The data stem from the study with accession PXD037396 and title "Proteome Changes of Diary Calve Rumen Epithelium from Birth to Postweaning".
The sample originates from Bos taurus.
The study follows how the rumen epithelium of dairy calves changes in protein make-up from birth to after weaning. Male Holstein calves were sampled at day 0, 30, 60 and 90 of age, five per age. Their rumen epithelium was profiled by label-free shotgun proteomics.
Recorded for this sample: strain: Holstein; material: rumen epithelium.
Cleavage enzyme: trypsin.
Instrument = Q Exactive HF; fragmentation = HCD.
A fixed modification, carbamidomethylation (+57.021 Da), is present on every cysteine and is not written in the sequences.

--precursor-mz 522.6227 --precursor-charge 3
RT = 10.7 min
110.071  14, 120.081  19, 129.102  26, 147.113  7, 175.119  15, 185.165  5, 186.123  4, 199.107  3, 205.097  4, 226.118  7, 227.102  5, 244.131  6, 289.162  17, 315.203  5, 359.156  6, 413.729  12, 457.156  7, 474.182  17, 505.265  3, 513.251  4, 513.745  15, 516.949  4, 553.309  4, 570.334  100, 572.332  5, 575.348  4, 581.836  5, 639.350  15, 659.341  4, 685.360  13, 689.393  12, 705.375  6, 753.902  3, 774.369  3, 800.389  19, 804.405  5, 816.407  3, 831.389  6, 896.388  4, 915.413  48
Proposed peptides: {"RPLRPQVVTDDNR": 0.90}
Modifications: none
Elemental formula: C65H112N24O21
Precursor mass error: +1.8 ppm
Matched intensity: 22%
Bond coverage: 4 of 12
Source protein: Adipocyte plasma membrane-associated protein (APMAP, Q3T0E5)
Position in protein: 11-23
Organism: Bos taurus
Residues whose order the peaks leave open: P2-D10
Ions assigned:
110.071  14 = unassigned, 120.081  19 = unassigned, 129.102  26 = unassigned, 147.113  7 = unassigned, 175.119  15 = y1, 185.165  5 = unassigned, 186.123  4 = unassigned, 199.107  3 = unassigned, 205.097  4 = unassigned, 226.118  7 = unassigned, 227.102  5 = unassigned, 244.131  6 = unassigned, 289.162  17 = y2, 315.203  5 = unassigned, 359.156  6 = unassigned, 413.729  12 = unassigned, 457.156  7 = unassigned, 474.182  17 = unassigned, 505.265  3 = unassigned, 513.251  4 = y9-H2O(2+), 513.745  15 = y9-NH3(2+), 516.949  4 = precursor-NH3(3+), 553.309  4 = unassigned, 570.334  100 = unassigned, 572.332  5 = unassigned, 575.348  4 = unassigned, 581.836  5 = b10(2+), 639.350  15 = b11(2+), 659.341  4 = unassigned, 685.360  13 = unassigned, 689.393  12 = unassigned, 705.375  6 = y12(2+), 753.902  3 = unassigned, 774.369  3 = unassigned, 800.389  19 = y7-H2O, 804.405  5 = unassigned, 816.407  3 = unassigned, 831.389  6 = unassigned, 896.388  4 = unassigned, 915.413  48 = unassigned
Likely interfering peptide: KDDDPLNAR (2+), giving 359.16 (b3) | 474.18 (b4) | 570.33 (y5) | 685.36 (y6) | 915.41 (y8)